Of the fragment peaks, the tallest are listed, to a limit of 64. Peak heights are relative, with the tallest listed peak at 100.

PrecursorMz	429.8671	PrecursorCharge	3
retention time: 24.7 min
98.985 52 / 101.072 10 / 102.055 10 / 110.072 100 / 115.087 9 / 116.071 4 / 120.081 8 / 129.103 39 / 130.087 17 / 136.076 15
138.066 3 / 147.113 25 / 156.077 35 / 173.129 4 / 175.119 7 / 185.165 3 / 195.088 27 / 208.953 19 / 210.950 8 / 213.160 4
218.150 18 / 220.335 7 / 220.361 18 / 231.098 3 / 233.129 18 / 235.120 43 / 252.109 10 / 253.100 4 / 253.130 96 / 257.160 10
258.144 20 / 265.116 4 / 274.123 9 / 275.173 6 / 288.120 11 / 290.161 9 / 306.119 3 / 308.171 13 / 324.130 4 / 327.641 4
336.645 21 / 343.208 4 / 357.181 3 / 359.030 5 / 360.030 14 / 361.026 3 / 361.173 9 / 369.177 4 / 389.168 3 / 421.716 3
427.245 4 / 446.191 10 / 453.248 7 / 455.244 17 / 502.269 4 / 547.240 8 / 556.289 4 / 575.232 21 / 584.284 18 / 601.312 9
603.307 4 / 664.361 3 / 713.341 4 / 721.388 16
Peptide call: GGHHGEPYTVPH
Estimated confidence: almost certain
Elemental formula: C57H78N18O17; Calculated monoisotopic mass: 1286.5792 Da; Precursor mass error: +0.2 ppm; Neutral mass: 1286.579 Da; Specificity: one end was not made by the enzyme; Order taken from the database: G1-H3, T9-V10
Fragment assignments: y1 156.077, y2 253.130, y4 453.248, y6++ 357.181, b3 252.109, b4 389.168, b4++ 195.088, b5 446.191, b6 575.232, b6++ 288.120, b7++ 336.645, y1-H2O 138.066, y2-H2O 235.120, b7-H2O++ 327.641, a4 361.173, a6 547.240, internal YT 265.116, internal HGE-H2O 306.119, internal HGE 324.130, imm. E 102.055, imm. H 110.072, imm. Y 136.076

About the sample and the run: Species of origin: Drosophila melanogaster. Experimental condition: material: flight muscle. The digesting enzyme was trypsin. The peptide ions were fragmented by HCD; the mass spectrometer was Q Exactive HF.